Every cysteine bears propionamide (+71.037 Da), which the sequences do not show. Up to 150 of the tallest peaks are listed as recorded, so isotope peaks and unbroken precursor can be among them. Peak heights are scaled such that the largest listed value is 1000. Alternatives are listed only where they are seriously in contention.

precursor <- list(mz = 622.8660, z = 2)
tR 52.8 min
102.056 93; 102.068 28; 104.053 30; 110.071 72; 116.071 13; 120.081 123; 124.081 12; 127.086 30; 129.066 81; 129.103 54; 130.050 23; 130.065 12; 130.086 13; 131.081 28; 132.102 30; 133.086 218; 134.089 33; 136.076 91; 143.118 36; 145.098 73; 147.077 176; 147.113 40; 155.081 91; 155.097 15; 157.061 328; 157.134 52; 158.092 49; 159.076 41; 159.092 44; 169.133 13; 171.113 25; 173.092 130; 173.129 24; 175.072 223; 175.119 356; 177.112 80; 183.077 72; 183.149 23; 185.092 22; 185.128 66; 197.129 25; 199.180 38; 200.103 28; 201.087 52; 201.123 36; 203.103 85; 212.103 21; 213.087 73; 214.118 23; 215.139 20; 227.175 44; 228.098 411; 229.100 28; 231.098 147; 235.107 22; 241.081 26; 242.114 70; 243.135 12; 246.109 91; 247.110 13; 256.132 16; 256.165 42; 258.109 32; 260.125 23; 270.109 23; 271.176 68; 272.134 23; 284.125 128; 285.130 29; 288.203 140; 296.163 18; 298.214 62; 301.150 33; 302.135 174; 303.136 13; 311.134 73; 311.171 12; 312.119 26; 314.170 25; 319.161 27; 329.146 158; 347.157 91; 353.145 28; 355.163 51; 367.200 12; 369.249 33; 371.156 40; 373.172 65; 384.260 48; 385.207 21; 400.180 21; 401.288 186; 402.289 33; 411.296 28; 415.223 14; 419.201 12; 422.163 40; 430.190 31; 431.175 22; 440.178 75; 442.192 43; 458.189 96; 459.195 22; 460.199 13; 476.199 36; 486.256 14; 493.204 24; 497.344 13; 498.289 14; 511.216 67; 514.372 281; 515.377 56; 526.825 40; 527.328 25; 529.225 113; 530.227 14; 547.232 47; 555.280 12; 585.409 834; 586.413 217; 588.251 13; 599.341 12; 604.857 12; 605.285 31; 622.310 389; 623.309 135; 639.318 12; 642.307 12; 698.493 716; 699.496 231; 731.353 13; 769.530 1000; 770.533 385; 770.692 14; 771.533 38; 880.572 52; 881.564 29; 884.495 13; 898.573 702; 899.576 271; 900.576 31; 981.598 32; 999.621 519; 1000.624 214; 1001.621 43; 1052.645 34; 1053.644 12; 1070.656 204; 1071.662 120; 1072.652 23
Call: SSATEAIALLLR, very strong
Modified residues: none
Chemical formula: C54H97N15O18
Intensity explained: 78%
Neutral mass: 1243.717 Da
Order taken from the database: none
Assigned peaks:
  175.119 y1 +R
  288.203 y2 +L
  401.288 y3 +L
  514.372 y4 +L
  585.409 y5 +A
  698.493 y6 +I
  769.530 y7 +A
  898.573 y8 +E
  999.621 y9 +T
  1070.656 y10 +A
  175.072 b2 +SS
  246.109 b3 +A
  347.157 b4 +T
  476.199 b5 +E
  547.232 b6 +A
  731.353 b8 +IA
  158.092 y1-NH3
  271.176 y2-NH3
  384.260 y3-NH3
  497.344 y4-NH3
  1052.645 y10-H2O
  526.825 y10-H2O²⁺
  157.061 b2-H2O
  228.098 b3-H2O
  329.146 b4-H2O
  458.189 b5-H2O
  529.225 b6-H2O
  642.307 b7-H2O
  147.077 a2
  319.161 a4
  131.081 int SA-CO
  145.098 int AT-CO
  155.081 int AT-H2O
  157.134 int AI-CO
  159.076 int SA
  173.092 int AT
  183.077 int EA-H2O
  185.128 int AI
  199.180 int LL-CO
  201.087 int EA
  203.103 int TE-CO
  213.087 int TE-H2O
  227.175 int LL
  231.098 int TE
  242.114 int SAT-H2O
  256.165 int AIA
  260.125 int SAT
  284.125 int ATE-H2O
  296.163 int EAI-H2O
  298.214 int IAL
  302.135 int ATE
  314.170 int EAI
  369.249 int AIAL
  373.172 int ATEA
  385.207 int EAIA
  411.296 int IALL
  415.223 int TEAI
  102.056 immonium E
  229.100 b3-H2O iso1
  247.110 b3 iso1
  285.130 int ATE-H2O iso1
  303.136 int ATE iso1
  402.289 y3 iso1
  459.195 b5-H2O iso1
  460.199 b5-H2O iso2
  515.377 y4 iso1
  527.328 y10-H2O²⁺ iso1
  530.227 b6-H2O iso1
  586.413 y5 iso1
  699.496 y6 iso1
  770.533 y7 iso1
  771.533 y7 iso2
  899.576 y8 iso1
  900.576 y8 iso2
  1000.624 y9 iso1
  1001.621 y9 iso2
  1053.644 y10-H2O iso1
  1071.662 y10 iso1

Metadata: For digestion, trypsin was used. Spectra from Q Exactive.